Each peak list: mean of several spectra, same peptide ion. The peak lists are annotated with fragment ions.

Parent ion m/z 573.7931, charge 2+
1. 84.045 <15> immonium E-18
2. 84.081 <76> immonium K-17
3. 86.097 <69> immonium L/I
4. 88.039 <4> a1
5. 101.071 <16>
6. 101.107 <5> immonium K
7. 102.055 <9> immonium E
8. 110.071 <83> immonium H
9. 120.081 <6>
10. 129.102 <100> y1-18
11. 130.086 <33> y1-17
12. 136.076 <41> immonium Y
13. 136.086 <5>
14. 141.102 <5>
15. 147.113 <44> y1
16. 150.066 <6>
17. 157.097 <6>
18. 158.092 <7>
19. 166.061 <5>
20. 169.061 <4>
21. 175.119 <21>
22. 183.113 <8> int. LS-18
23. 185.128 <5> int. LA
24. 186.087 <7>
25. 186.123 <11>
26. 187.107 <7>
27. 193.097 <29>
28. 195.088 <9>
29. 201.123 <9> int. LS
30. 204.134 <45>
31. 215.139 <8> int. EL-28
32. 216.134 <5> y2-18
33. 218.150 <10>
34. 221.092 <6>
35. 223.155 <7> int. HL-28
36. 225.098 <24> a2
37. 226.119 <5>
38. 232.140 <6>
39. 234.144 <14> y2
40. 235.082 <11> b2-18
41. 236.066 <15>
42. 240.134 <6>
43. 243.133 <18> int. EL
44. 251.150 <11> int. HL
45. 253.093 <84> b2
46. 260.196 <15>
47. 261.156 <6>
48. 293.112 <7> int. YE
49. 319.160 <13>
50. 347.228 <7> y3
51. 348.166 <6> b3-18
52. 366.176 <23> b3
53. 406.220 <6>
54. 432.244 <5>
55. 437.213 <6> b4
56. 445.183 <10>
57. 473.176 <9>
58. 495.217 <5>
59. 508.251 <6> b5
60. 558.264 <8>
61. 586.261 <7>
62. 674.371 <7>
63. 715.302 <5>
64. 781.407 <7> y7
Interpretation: DHLAAYELSK (0.99)
Calculated mass: 1145.5717 Da
Share of listed intensity explained: 69%
Order not fixed by the main ion series: D1-H2, Y6-E7

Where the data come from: The sample derives from Escherichia coli. Precursors were fragmented using HCD.